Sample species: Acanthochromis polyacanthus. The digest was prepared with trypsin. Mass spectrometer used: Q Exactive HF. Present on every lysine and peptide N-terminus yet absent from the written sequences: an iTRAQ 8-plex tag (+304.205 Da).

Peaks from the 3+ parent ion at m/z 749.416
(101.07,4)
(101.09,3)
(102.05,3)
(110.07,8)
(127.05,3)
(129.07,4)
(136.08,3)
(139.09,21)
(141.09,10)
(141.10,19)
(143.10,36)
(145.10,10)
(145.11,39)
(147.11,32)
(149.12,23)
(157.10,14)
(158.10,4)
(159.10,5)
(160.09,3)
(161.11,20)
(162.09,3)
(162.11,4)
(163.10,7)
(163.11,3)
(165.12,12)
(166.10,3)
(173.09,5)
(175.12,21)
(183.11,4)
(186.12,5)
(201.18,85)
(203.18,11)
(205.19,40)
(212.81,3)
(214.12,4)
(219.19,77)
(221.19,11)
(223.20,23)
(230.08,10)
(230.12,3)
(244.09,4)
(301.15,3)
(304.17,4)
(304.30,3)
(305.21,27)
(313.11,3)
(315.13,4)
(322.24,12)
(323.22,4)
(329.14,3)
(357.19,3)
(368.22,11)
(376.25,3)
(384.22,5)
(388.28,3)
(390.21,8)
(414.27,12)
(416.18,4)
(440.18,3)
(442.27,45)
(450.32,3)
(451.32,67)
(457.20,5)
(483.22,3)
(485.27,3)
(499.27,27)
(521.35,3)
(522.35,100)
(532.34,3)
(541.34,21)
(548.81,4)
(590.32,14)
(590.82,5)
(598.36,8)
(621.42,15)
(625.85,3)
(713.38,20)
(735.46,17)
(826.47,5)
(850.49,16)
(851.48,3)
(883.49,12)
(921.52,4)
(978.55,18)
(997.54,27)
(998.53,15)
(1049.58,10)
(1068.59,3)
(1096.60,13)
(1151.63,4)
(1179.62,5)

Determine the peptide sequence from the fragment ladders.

Neutral mass 2245.226 Da (precursor m/z 749.416, 3+).

Here is the y series, read from the C-terminus and starting from water plus a proton (19.018):
y1 451.32: +432.30 = K(+304.21)
y2 522.35: +71.03 = A
y3 621.42: +99.07 = V
y4 735.46: +114.04 = N
y5 850.49: +115.03 = D
y6 921.52: +71.03 = A
y7 978.55: +57.03 = G
y8 1049.58: +71.03 = A
Beyond the last y ion, up to the whole peptide (MH+): 1196.65 = an open gap

The b-ion series, read from the N-terminus, with a start of 1.007 (one proton):
b1 442.27: +441.26 = H with the terminal +304.21
b2 541.34: +99.07 = V
b3 598.36: +57.02 = G
b4 713.38: +115.02 = D
b5 826.47: +113.09 = L/I
b6 883.49: +57.02 = G
b7 997.54: +114.05 = N
b8 1096.60: +99.06 = V

From b 1096.60, y 1049.58 and the neutral mass: 101.06 = T

With a calculated mass of 2245.228 Da, HVGDLGNVTAGADNVAK is the matched peptide. These steps cannot tell L from I.

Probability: 99%
Matched peaks: y1+ 451.32, y2+ 522.35, y3+ 621.42, y4+ 735.46, y5+ 850.49, y6+ 921.52, y7+ 978.55, y8+ 1049.58, b1+ 442.27, b2+ 541.34, b3+ 598.36, b4+ 713.38, b4++ 357.19, b5+ 826.47, b6+ 883.49, b7+ 997.54, b7++ 499.27, b8+ 1096.60, b8++ 548.81, b9-H2O++ 590.32, b9-NH3++ 590.82, b10-H2O++ 625.85, a1+ 414.27, int GAD 244.09, int TAGA 301.15, int AGAD 315.13, int DNV 329.14, immonium H 110.07, cleaved tag 305.21